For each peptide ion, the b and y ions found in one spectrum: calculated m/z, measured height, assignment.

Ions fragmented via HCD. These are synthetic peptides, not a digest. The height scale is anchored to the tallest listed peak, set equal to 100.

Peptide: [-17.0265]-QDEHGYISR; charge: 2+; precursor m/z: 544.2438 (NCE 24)
175.119:13 y1
262.151:23 y2
366.693:52 y6^2
375.235:28 y3
431.214:42 y7^2
493.168:58 b4
538.298:24 y4
550.189:23 b5
595.320:100 y5
713.253:23 b6
732.379:4 y6
826.337:14 b7
913.369:4 b8

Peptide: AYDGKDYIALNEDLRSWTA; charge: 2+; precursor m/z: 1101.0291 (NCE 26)
535.251:8 b5
620.315:17 y5
650.278:25 b6
733.399:42 y6
813.341:25 b7
848.426:8 y7
869.426:17 b15^2
926.465:100 y16^2
977.469:8 y8
983.979:25 y17^2
997.463:25 b9
1005.981:33 b17^2
1056.505:33 b18^2
1065.510:8 y18^2
1091.512:42 y9
1110.547:25 b10
1204.596:33 y10
1275.633:67 y11
1388.717:17 y12
1468.659:8 b13
1551.780:8 y13
1666.807:17 y14

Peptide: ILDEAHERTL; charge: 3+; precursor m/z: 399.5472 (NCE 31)
132.102:9 y1
227.175:7 b2
328.180:90 y5^2
363.698:46 y6^2
389.251:35 y3
428.220:18 y7^2
485.733:89 y8^2
518.293:83 y4
533.270:5 b9^2
542.282:49 b5
655.352:100 y5
726.389:67 y6
855.432:36 y7
970.459:44 y8

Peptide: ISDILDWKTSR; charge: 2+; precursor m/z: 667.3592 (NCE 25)
175.119:12 y1
201.123:25 b2
262.151:7 y2
316.150:56 b3
363.199:24 y3
396.704:2 y6^2
429.234:43 b4
453.246:10 y7^2
491.294:19 y4
509.788:41 y8^2
542.318:12 b5
567.301:60 y9^2
610.817:100 y10^2
657.345:20 b6
677.373:62 y5
792.400:89 y6
843.425:8 b7
905.484:95 y7
1018.568:14 y8
1072.567:4 b9
1133.595:33 y9
1159.599:3 b10
1220.627:20 y10

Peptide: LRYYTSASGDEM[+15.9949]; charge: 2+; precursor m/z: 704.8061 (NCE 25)
166.053:100 y1
270.192:11 b2
295.096:30 y2
410.123:13 y3
433.256:5 b3
467.144:22 y4
554.176:39 y5
557.762:7 b10^2
596.319:22 b4
622.283:7 b11^2
625.213:11 y6
697.367:25 b5
712.245:12 y7
784.399:14 b6
813.293:7 y8
855.436:44 b7
942.468:26 b8
976.356:2 y9
999.489:13 b9
1114.516:34 b10
1139.420:2 y10
1243.559:40 b11